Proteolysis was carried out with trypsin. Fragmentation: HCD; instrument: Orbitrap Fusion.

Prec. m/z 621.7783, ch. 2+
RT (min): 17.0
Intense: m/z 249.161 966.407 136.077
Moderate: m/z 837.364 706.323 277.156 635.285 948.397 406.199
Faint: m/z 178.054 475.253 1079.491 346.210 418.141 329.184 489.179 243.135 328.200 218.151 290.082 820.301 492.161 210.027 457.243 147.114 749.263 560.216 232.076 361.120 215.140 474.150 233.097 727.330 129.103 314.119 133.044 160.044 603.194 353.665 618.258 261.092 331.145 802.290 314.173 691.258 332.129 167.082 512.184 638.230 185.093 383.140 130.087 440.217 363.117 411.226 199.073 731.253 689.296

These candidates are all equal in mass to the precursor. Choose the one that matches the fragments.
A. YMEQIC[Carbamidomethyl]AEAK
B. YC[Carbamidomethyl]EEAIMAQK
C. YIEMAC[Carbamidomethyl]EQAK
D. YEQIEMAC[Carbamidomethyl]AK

C

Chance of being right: 99%
Assignments: 129.10 -> y(1)-H2O+ | 130.09 -> y(1)-NH3+ | 133.04 -> imm C(cam) | 136.08 -> imm Y | 147.11 -> y(1)+ | 215.14 -> internal IE-CO | 218.15 -> y(2)+ | 232.08 -> internal AC[Carbamidomethyl] | 233.10 -> internal EM-CO | 243.14 -> internal IE | 249.16 -> a(2)+ | 261.09 -> internal EM | 277.16 -> b(2)+ | 290.08 -> internal C[Carbamidomethyl]E | 314.12 -> internal EMA-H2O | 328.20 -> y(3)-H2O+ | 329.18 -> y(3)-NH3+ | 332.13 -> internal EMA | 346.21 -> y(3)+ | 353.67 -> y(6)++ | 361.12 -> internal AC[Carbamidomethyl]E | 363.12 -> internal MAC[Carbamidomethyl] | 406.20 -> b(3)+ | 418.14 -> internal C[Carbamidomethyl]EQ | 457.24 -> y(4)-H2O+ | 475.25 -> y(4)+ | 489.18 -> internal AC[Carbamidomethyl]EQ | 492.16 -> internal EMAC[Carbamidomethyl] | 618.26 -> y(5)-NH3+ | 635.29 -> y(5)+ | 689.30 -> y(6)-NH3+ | 706.32 -> y(6)+ | 837.36 -> y(7)+ | 948.40 -> y(8)-H2O+ | 966.41 -> y(8)+ | 1079.49 -> y(9)+